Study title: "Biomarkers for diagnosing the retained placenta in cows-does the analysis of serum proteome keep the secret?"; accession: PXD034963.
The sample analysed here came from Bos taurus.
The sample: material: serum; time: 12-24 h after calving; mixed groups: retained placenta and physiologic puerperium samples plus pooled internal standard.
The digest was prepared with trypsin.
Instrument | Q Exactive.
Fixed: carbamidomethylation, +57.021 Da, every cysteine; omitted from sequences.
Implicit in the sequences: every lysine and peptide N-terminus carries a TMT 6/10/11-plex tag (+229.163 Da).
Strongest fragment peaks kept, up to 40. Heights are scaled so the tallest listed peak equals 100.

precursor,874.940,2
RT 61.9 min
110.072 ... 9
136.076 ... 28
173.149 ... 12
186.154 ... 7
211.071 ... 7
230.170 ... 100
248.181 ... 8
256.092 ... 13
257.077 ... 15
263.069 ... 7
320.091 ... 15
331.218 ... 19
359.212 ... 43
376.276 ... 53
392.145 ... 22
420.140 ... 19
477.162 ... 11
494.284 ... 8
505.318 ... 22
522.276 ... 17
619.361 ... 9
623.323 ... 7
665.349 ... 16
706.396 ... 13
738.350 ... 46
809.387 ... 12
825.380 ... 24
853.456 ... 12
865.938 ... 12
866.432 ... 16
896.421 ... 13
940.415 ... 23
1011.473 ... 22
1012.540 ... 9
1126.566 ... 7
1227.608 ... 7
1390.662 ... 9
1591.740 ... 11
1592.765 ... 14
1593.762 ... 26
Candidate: EYTDASFSNQ[+0.9840]K
Reliability: firm
Mods: deamidation on Q10 | Calculated monoisotopic mass: 1747.8670 Da | Explained intensity: 61% | Bonds covered: 10 of 10 | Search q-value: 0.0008 | Source protein: ferroxidase (CP, A0A3Q1NJB1) | Protein positions: 426-436 | Organism: Bos taurus
Labelled peaks: 136.076 imm(Y), 230.170 cleaved tag, 331.218 a1, 359.212 b1, 376.276 y1, 494.284 a2, 505.318 y2, 522.276 b2, 619.361 y3, 623.323 b3, 706.396 y4, 738.350 b4, 809.387 b5, 853.456 y5, 865.938 precursor-H2O 2+, 866.432 precursor-NH3 2+, 896.421 b6, 1126.566 y8, 1227.608 y9, 1390.662 y10